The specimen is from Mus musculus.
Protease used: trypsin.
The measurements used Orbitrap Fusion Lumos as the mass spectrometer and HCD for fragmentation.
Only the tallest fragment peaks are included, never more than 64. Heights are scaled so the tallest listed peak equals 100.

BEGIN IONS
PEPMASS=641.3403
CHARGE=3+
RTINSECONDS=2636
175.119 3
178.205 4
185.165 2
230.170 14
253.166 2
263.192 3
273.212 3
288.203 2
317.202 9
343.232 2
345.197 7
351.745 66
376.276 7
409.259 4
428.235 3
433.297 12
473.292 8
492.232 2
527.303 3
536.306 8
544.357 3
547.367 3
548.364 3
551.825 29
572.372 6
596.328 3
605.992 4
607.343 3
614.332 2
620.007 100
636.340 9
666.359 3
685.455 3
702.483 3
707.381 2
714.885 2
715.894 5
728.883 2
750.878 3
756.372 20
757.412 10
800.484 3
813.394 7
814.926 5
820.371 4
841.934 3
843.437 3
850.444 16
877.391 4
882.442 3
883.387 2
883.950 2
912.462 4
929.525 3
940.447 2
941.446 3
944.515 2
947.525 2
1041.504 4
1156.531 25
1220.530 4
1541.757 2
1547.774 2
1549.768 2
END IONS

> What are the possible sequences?
(tmt)-DM(ox)VNDGVEDLRGK(tmt)
How sure: 99%
Close rivals: none

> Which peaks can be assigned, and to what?
y(1) = 376.28, y(2) = 433.30, y(4) = 702.48, y(4)^2+ = 351.75, y(5)^2+ = 409.26, y(8)^2+ = 551.83, y(10)^2+ = 666.36, y(11)^2+ = 715.89, b(1) = 345.20, b(2) = 492.23, b(5) = 820.37, b(6) = 877.39, b(9) = 1220.53, y(3)-NH3 = 572.37, y(4)-NH3 = 685.46, y(4)-NH3^2+ = 343.23, y(5)-NH3 = 800.48, y(6)-NH3 = 929.53, y(11)-NH3^2+ = 707.38, b(2)-CH4SO = 428.24, b(3)-CH4SO = 527.30, b(5)-CH4SO = 756.37, b(6)-CH4SO = 813.39, b(7)-CH4SO = 912.46, b(8)-CH4SO = 1041.50, b(9)-CH4SO = 1156.53, a(1) = 317.20, precursor-CH4SO^3+ = 620.01, cleaved tag = 230.17

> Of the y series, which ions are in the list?
y1, y2, y4, y5, y8, y10 and y11.